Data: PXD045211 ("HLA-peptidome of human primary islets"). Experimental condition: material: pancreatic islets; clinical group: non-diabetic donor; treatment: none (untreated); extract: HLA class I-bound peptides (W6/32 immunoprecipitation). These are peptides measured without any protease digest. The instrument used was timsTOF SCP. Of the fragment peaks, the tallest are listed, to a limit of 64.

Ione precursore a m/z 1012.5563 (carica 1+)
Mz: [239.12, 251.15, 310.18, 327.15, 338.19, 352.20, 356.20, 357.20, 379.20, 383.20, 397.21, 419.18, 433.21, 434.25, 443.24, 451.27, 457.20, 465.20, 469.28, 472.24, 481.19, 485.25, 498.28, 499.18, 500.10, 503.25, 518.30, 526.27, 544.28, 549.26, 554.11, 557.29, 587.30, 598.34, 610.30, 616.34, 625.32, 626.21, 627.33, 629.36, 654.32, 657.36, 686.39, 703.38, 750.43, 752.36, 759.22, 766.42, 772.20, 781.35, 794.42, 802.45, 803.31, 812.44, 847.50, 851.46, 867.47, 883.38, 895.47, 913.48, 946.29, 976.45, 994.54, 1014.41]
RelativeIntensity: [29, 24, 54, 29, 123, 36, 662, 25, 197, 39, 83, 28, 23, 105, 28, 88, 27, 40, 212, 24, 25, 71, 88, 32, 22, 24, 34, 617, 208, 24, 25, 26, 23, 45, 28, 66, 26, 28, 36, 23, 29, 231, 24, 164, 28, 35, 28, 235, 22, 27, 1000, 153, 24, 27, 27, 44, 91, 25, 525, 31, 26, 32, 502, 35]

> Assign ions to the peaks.
356.20 y(3); 469.28 y(4); 616.34 y(5); 703.38 y(6); 802.45 y(7); 310.18 b(3); 397.21 b(4); 544.28 b(5); 657.36 b(6); 794.42 b(7); 895.47 b(8); 338.19 y(3)-18; 451.27 y(4)-18; 598.34 y(5)-18; 379.20 b(4)-18; 526.27 b(5)-18; 629.36 a(6); 766.42 a(7); 867.47 a(8); 994.54 precursor-18; 239.12 int HT; 251.15 int LH; 352.20 int LHT; 485.25 int SFLH; 357.20 y(3) isotope

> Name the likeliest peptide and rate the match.
[Gln->pyro-Glu]-QVVSFLHTV
Estimated confidence: 0.99

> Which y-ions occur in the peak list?
y3, y4, y5, y6 and y7.

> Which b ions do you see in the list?
b3, b4, b5, b6, b7 and b8.